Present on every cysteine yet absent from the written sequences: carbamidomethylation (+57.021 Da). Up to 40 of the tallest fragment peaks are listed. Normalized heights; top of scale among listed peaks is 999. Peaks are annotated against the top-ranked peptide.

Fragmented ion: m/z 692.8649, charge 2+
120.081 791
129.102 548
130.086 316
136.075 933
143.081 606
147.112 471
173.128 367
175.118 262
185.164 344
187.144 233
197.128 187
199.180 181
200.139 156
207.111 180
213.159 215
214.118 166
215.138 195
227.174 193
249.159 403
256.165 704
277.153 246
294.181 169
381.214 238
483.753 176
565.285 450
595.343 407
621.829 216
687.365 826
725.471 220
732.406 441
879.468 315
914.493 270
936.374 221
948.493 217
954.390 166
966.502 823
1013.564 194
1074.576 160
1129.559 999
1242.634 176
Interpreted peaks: y1 = 147.112; y2 = 294.181; y3 = 381.214; y5 = 595.343; y6 = 732.406; y7 = 879.468; y8 = 966.502; y8++ = 483.753; y9 = 1129.559; y9++ = 565.285; y10 = 1242.634; y10++ = 621.829; b1 = 143.081; b2 = 256.165; y1-H2O = 129.102; y1-NH3 = 130.086; y2-NH3 = 277.153; y8-H2O = 948.493; TL-CO internal = 187.144; TL-H2O internal = 197.128; TL internal = 215.138; imm. F = 120.081; imm. Y = 136.075
Shortlist:
* [+43.0058]-VIYSFHTLSFK - 99%
Monoisotopic mass: 1383.7187 Da; Intensity explained: 69%; Backbone bonds with an ion: 9 of 10; Observed mass: 1383.715 Da

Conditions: This one is from Homo sapiens. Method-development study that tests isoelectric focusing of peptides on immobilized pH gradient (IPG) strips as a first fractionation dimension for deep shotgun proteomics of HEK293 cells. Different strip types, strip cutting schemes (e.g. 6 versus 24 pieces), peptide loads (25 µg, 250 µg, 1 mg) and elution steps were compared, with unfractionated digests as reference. The sample was digested using trypsin. The peptide ions were fragmented by HCD.